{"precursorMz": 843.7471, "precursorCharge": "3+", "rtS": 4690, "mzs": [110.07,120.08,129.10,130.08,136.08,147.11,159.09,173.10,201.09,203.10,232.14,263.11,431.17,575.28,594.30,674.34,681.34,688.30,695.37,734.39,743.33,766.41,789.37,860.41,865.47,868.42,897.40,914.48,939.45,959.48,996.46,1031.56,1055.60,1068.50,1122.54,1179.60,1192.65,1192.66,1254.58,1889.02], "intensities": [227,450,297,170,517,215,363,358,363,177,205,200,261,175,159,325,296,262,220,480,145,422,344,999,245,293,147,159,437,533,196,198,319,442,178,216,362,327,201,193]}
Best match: FPQVYVPTVFDNYVADVEVDGR (90%)
Mods: none
Precursor error: -1.1 ppm
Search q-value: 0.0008
Neutral mass: 2528.219 Da
Residues the ladder does not order: F1-V6, P7-V9, F10-N12, D16-V17, E18-D20, G21-R22
Assignments:
  232.14 y2+ +GR
  575.28 y5+ +EVD
  789.37 y7+ +DV
  860.41 y8+ +A
  959.48 y9+ +V
  1122.54 y10+ +Y
  734.39 b6+
  1031.56 b9+ +PTV
  939.45 y17-NH3++
  914.48 b8-H2O+
  120.08 imm(F)
  136.08 imm(Y)
Probably mixed in: AVGDNDPLDVLEIGEQVAYTGQVK, charge 3, m/z 844.09; its peaks: y1+ 147.11, y6+ 695.37, y7+ 766.41, y8+ 865.47, b9+ 897.40, b10+ 996.46, y11+ 1179.60

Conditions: The protease used was trypsin.